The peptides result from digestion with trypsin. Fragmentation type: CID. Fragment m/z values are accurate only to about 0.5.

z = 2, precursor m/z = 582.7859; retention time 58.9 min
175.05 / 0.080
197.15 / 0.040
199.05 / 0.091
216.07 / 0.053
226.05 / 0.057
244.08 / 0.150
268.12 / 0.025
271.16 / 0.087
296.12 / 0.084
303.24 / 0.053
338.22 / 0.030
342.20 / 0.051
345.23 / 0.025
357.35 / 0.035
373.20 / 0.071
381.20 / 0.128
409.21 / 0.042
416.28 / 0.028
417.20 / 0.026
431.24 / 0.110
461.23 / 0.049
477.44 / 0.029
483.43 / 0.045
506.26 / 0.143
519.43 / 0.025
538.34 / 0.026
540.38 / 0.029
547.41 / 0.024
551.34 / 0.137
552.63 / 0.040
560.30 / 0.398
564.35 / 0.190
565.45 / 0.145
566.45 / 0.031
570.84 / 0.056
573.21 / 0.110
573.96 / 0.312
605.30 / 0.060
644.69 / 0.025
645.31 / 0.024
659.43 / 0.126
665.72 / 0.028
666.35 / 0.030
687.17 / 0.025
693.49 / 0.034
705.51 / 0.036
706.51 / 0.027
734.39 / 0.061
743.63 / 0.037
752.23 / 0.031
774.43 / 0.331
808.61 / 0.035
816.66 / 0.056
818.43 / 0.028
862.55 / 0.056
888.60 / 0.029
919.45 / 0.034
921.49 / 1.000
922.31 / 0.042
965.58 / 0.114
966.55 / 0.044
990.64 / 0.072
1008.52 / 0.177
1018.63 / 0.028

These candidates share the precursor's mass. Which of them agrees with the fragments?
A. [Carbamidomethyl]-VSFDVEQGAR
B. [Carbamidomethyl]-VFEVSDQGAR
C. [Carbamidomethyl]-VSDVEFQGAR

A fits best. Tally of matched b and y ions: 16 for A, 8 for B and 11 for C.

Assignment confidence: fairly confident, 85%
Ions assigned: y1 = 175.05, a2 = 216.07, b2 = 244.08, y3 = 303.24, b3-H2O = 373.20, y4 = 431.24, y8++ = 461.23, b4 = 506.26, y5 = 560.30, parent-H2O++ = 573.96, b5 = 605.30, y6 = 659.43, b6 = 734.39, y7 = 774.43, b7 = 862.55, b8 = 919.45, y8 = 921.49, y8 isotope = 922.31, y9 = 1008.52